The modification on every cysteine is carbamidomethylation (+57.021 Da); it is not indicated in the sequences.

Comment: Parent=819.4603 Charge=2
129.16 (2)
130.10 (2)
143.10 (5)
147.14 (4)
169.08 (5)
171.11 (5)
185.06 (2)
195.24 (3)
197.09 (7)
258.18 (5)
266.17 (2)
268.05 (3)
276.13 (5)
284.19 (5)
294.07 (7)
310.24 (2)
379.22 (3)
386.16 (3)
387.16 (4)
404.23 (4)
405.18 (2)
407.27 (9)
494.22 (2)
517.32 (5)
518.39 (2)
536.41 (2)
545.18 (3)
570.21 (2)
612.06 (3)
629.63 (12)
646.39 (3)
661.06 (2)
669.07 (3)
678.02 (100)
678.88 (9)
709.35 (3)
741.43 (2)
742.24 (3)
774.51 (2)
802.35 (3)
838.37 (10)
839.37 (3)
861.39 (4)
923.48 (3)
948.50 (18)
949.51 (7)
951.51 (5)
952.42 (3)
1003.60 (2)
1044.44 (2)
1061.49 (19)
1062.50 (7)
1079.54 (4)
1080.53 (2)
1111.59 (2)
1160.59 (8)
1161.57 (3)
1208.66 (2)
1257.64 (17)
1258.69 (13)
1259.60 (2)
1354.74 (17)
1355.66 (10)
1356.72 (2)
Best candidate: GLLPPVISSQELQEK, probability 99%
PTMs: none
Chemical formula: C73H124N18O24
Calculated monoisotopic mass: 1636.9036 Da
Error: +1.5 ppm
Matched intensity: 70%
Observed mass: 1636.906 Da
Residues the ladder does not order: G1-L2
Assignments: 129.16 y1-H2O, 143.10 a2, 147.14 y1, 171.11 b2, 258.18 y2-H2O, 266.17 b3-H2O, 276.13 y2, 284.19 b3, 386.16 y3-H2O, 387.16 y3-NH3, 404.23 y3, 517.32 y4, 629.63 y11++, 646.39 y5, 678.02 y12++, 774.51 y6, 861.39 y7, 948.50 y8, 949.51 y8 13C, 1044.44 y9-NH3, 1061.49 y9, 1062.50 y9 13C, 1160.59 y10, 1161.57 y10 13C, 1257.64 y11, 1258.69 y11 13C, 1354.74 y12, 1355.66 y12 13C

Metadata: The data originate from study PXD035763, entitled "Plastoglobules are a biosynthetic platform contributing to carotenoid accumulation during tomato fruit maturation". The biological source of the sample is Solanum lycopersicum. Sample details: strain: Micro-Tom; material: fruit plastoglobules. The protease used was trypsin. MS instrument: Orbitrap Exploris 480. Fragment tolerance: 0.5 m/z.